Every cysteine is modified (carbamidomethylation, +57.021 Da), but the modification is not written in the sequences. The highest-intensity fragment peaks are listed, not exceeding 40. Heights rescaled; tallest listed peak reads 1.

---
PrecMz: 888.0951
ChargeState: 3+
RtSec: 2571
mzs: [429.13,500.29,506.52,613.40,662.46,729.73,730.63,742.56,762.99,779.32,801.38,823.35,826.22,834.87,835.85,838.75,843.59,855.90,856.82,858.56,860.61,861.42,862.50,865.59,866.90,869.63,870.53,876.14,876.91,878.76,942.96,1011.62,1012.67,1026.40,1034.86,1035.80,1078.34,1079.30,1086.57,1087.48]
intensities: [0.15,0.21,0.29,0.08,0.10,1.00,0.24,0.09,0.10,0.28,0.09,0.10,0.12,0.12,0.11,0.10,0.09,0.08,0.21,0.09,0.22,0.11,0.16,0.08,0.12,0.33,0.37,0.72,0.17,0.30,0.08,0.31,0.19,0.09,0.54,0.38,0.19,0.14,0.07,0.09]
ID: EN[Deamidated]DM[Oxidation]SPSNNVVPIHVPPTTEN[Deamidated]KPK
Certainty: 50%
Competing matches: EN[Deamidated]DM[Oxidation]SPSNN[Deamidated]VVPIHVPPTTENKPK (prob. 5%); EN[Deamidated]DM[Oxidation]SPSN[Deamidated]NVVPIHVPPTTENKPK (prob. 5%); ENDM[Oxidation]SPSNN[Deamidated]VVPIHVPPTTEN[Deamidated]KPK (prob. 5%); anything else (prob. 35%)
Observed mass: 2661.263 Da
What each peak is, taking the likeliest candidate:
* 729.73 = y13++
* 1034.86 = y19++
* 779.32 = y14++
* 826.22 = b15++
* 1087.48 = b10-H2O+
* 865.59 = b16-H2O++
* 942.96 = y17++

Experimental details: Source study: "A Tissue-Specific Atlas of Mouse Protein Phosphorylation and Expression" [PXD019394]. The sample was prepared from Mus musculus. Recorded for this sample: run type: fraction series; material: brain; extract: whole proteome, in-gel tryptic digest; fraction: 11. The proteins underwent trypsin digestion. Instrument: LTQ Orbitrap; fragmentation: CID. Fragment m/z values are accurate only to about 0.5.